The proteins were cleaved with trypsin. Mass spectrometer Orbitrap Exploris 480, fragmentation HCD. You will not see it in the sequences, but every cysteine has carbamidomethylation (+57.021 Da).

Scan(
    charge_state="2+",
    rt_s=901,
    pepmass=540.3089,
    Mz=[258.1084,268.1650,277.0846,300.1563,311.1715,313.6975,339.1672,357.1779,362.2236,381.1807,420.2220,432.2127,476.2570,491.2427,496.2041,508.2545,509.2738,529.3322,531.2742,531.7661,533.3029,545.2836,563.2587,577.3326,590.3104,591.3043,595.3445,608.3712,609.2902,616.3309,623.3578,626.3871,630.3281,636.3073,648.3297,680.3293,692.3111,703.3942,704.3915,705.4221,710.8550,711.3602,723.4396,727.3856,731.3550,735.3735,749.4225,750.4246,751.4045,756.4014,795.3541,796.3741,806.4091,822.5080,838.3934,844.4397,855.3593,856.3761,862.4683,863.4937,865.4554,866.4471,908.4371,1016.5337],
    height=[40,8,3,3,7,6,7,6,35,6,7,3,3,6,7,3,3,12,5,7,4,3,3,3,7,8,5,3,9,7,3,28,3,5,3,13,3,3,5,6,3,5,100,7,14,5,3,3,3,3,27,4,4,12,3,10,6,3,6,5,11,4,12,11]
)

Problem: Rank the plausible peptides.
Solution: EQVPPPLTAK - high, 99%

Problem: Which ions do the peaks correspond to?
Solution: {"723.4396": "y7", "258.1084": "b2", "362.2236": "y7²⁺", "626.3871": "y6", "822.5080": "y8", "529.3322": "y5", "339.1672": "b3-H2O", "357.1779": "b3", "313.6975": "y6²⁺", "862.4683": "b8", "630.3281": "b6-H2O", "648.3297": "b6", "608.3712": "y6-H2O", "577.3326": "internal-PPPLTA"}
Looks chimeric with: ATLDALDSM[Oxidation]K [z=2] - y3 381.1807, y4 496.2041, y5 609.2902, y6 680.3293, y7 795.3541, y8 908.4371